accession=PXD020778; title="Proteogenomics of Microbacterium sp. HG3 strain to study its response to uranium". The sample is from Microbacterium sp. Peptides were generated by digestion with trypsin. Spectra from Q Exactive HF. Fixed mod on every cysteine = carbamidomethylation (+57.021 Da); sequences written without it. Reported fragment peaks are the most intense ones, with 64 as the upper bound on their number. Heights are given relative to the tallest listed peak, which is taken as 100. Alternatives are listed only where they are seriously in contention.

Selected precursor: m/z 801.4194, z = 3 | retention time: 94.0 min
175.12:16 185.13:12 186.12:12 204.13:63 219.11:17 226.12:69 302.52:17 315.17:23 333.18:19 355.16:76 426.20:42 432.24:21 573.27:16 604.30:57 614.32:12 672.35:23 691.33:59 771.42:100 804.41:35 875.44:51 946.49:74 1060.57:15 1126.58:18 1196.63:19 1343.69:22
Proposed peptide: MVGRVEVPQEAFIAALSGDVEGK (confidence 99%)
Formula: C105H172N28O34S
Share of listed intensity explained: 89%
Neutral mass: 2401.236 Da
Order not shown by the fragments: M1-E6, P8-F12, G18-D19, G22-K23
Explained peaks: 204.13 y2, 333.18 y3, 432.24 y4, 604.30 y6, 691.33 y7, 804.41 y8, 875.44 y9, 946.49 y10, 672.35 b6, 771.42 b7, 1343.69 b12, 186.12 y2-H2O, 315.17 y3-H2O, 185.13 internal IA, 219.11 internal AF, 226.12 internal PQ, 355.16 internal PQE, 426.20 internal PQEA, 573.27 internal PQEAF